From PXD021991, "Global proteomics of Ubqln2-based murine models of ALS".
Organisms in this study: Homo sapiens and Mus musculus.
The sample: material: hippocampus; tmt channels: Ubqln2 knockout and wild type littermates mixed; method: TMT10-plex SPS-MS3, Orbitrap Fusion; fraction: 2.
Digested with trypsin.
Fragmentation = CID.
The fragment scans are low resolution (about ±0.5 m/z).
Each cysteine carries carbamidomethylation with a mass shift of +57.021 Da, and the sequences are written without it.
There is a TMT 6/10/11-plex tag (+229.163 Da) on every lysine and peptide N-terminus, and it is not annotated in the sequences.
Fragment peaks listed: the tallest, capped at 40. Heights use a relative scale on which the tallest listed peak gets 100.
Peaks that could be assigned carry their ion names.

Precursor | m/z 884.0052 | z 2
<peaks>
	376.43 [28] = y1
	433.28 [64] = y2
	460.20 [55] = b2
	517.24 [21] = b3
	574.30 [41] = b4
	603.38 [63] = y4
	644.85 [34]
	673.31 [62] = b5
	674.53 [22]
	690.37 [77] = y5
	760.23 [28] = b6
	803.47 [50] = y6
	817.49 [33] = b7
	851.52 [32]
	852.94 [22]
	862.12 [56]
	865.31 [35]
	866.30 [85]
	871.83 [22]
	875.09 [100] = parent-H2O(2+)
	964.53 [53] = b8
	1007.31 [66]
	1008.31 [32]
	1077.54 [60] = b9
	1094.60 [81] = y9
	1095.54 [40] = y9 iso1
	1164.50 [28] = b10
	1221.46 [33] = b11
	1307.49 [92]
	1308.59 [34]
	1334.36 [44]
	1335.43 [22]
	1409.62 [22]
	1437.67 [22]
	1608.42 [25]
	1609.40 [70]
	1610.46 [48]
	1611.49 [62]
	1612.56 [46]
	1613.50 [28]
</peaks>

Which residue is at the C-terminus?
Lysine, written K.

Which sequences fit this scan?
TEGGVSGFISGLGK
Chance of being right: 0.99

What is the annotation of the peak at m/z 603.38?
The signal at m/z 603.38 is annotated y4: the last 4 residues (GLGK), charge 1+.

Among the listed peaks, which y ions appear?
y1, y2, y4, y5, y6 and y9.

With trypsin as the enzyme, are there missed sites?
No missed sites.